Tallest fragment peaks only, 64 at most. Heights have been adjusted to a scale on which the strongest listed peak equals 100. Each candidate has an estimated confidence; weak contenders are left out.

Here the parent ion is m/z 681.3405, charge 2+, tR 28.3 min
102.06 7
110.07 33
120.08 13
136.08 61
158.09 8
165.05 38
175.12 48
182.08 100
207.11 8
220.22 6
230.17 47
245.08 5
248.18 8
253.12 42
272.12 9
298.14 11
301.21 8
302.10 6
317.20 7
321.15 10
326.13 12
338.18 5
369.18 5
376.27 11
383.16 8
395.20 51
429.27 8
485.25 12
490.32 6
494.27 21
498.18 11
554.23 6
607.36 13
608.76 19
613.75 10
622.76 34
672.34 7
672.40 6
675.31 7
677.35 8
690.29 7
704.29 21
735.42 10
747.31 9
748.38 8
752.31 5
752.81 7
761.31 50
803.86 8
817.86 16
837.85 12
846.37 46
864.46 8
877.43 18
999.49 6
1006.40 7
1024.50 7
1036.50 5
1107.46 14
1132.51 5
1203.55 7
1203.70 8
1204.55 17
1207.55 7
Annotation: {"175.12": "y1 +R", "338.18": "y2 +Y", "485.25": "y3 +F", "317.20": "b1 +(+229.16)-S", "677.35": "b5", "748.38": "b6 +A", "877.43": "b7 +E", "1024.50": "b8 +F", "158.09": "y1-17", "321.15": "y2-17", "672.34": "precursor-18^2", "102.06": "immonium E", "120.08": "immonium F", "136.08": "immonium Y", "230.17": "cleaved tag"}
Best hit: (+229.16)-SGATMAEFYR, probability 99%
Elemental formula: C57[13C]4H93N14[15N]O18S
Calculated monoisotopic mass: 1360.6648 Da
Precursor mass error: +1.2 ppm
Bonds covered: 6 of 9
Protein: ATP synthase subunit alpha (atpA, A0A6P1ZNI9)
Protein positions: 241-250
Protein's organism: Oceanidesulfovibrio marinus
Precursor neutral mass: 1360.666 Da
Peptide ends: one end was not made by the enzyme
Stretches of unproven order: G2-M5

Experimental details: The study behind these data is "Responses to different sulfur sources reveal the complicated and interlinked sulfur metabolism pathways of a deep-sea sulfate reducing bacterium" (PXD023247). Species of origin: Oceanidesulfovibrio marinus. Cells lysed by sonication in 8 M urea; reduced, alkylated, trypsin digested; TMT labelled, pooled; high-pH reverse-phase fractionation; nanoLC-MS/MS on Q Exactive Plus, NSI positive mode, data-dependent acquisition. Conditions of this sample: run type: fraction series; strain: CS1; material: cells. Enzymatic digestion was performed using trypsin. Data were collected with HCD fragmentation on Q Exactive Plus.